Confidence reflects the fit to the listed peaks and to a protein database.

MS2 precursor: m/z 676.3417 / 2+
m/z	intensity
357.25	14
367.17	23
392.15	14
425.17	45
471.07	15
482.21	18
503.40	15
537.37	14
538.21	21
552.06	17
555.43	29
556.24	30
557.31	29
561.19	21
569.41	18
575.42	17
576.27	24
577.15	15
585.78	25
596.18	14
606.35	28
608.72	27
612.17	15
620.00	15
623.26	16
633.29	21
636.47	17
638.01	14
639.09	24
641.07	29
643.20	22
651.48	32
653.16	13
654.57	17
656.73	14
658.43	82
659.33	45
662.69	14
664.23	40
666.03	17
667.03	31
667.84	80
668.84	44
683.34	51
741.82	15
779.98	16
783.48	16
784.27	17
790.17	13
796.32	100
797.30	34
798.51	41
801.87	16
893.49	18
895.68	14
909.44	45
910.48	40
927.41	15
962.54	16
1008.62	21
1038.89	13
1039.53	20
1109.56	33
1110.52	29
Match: ELAELINSDGYK
Reliability: 99%
Mods: none
Calculated monoisotopic mass: 1350.6667 Da
Matched intensity: 29%
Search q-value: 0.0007
Precursor neutral mass: 1350.669 Da
Residues whose order the peaks leave open: E1-L2, A3-E4, G10-K12
Peak labels: 367.17 y3, 482.21 y4, 683.34 y6, 796.32 y7, 909.44 y8, 1109.56 y10, 555.43 y10++, 556.24 b5, 783.48 b7, 425.17 b4-H2O, 538.21 b5-H2O, 667.03 precursor-H2O++, 797.30 y7 isotope

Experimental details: This sample is of Ceratopteris richardii origin. Sample details: run type: fraction series; material: frond extract; extract: native extract, size exclusion chromatography. Proteolysis was carried out with trypsin. These spectra were measured on Orbitrap Fusion. Low-resolution MS/MS; allow 0.5 m/z on fragment masses.